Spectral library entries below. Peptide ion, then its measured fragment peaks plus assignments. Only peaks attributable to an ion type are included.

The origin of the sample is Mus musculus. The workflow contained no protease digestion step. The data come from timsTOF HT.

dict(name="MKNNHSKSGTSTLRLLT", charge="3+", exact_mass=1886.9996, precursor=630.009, msms=[(412.202, 12, "b7-NH3^2"), (420.712, 12, "b7^2"), (455.717, 16, "b8-NH3^2"), (492.736, 12, "b9^2"), (534.750, 19, "b10-NH3^2"), (543.264, 33, "b10^2"), (586.778, 19, "b11^2"), (615.420, 43, "y5"), (624.008, 100, "prec-H2O^3"), (628.297, 16, "b12-H2O^2"), (698.451, 10, "y6-H2O"), (700.900, 22, "y13^2"), (757.921, 13, "y14^2"), (803.498, 46, "y7"), (814.944, 76, "y15^2")])
Match confidence: firm, 99%

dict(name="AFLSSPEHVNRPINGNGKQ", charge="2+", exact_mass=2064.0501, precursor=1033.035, msms=[(503.254, 34, "y5"), (506.260, 27, "b5"), (617.294, 62, "y6"), (732.349, 16, "b7"), (780.403, 67, "y14^2"), (823.927, 46, "y15^2"), (827.448, 39, "y8"), (867.427, 37, "b16^2"), (869.414, 37, "b8"), (923.983, 16, "y17^2"), (924.477, 26, "y17^2 isotope"), (951.500, 48, "b18-NH3^2"), (959.999, 100, "b18^2"), (1024.027, 66, "prec-H2O^2"), (1024.513, 38, "prec-NH3^2"), (1082.539, 51, "b10"), (1097.591, 56, "y10"), (1196.655, 47, "y11")])
Match confidence: firm, 99%

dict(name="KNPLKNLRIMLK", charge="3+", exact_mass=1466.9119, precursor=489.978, msms=[(436.258, 8, "b4-NH3"), (484.303, 26, "prec-NH3^3"), (504.325, 9, "y4"), (508.327, 9, "y8^2"), (539.345, 11, "b9^2"), (604.865, 13, "b10^2"), (613.394, 100, "y10^2"), (652.904, 10, "b11-NH3^2"), (660.425, 9, "y5"), (661.413, 18, "b11^2"), (670.416, 26, "y11^2"), (670.914, 39, "y11^2 isotope")])
Match confidence: firm, 99%

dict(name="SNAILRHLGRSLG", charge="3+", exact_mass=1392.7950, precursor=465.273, msms=[(327.213, 6, "internal LGR"), (370.213, 4, "y7^2"), (459.596, 21, "prec-NH3^3"), (459.934, 23, "prec-NH3^3 isotope"), (489.281, 5, "y5"), (504.809, 56, "y9^2"), (561.349, 50, "y10^2"), (596.868, 100, "y11^2"), (637.376, 5, "b6-H2O"), (645.372, 7, "y12-NH3^2"), (645.868, 7, "y12-NH3^2 isotope"), (653.893, 15, "y12^2"), (739.424, 7, "y7")])
Match confidence: firm, 99%